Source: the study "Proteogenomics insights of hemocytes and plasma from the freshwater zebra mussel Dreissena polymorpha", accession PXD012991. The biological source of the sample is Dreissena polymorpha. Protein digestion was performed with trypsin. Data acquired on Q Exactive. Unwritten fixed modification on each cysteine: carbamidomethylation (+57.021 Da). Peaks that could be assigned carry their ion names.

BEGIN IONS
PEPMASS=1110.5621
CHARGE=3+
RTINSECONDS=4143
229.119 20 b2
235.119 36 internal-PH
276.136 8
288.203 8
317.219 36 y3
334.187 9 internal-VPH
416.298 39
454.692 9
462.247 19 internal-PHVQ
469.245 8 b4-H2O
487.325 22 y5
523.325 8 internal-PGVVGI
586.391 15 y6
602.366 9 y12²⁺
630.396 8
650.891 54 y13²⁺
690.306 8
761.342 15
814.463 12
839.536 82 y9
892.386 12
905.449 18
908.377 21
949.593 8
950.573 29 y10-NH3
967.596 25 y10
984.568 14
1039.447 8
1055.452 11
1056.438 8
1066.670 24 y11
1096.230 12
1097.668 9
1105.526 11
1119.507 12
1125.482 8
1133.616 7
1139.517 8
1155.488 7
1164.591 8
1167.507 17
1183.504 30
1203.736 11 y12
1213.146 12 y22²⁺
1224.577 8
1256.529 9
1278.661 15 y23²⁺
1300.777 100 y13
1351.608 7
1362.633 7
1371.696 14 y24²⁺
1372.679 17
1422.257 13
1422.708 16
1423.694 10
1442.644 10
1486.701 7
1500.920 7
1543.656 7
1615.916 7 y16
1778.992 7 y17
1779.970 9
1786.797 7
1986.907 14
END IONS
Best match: VESK[+43.0058]TWMCTEQKYDTVPHVQPGVVGILGK, very likely, 90%
Modifications: carbamylation on K4
Mass error: +1.8 ppm
Bond coverage: 14 of 28
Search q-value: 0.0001
Protein: phosphoenolpyruvate carboxykinase (GTP) (DPMN_174514, A0A9D4E6I1)
Stretches of unproven order: V1-E2, S3-T5, C8-K12, D14-V16, P21-V23, G25-I26, L27-K29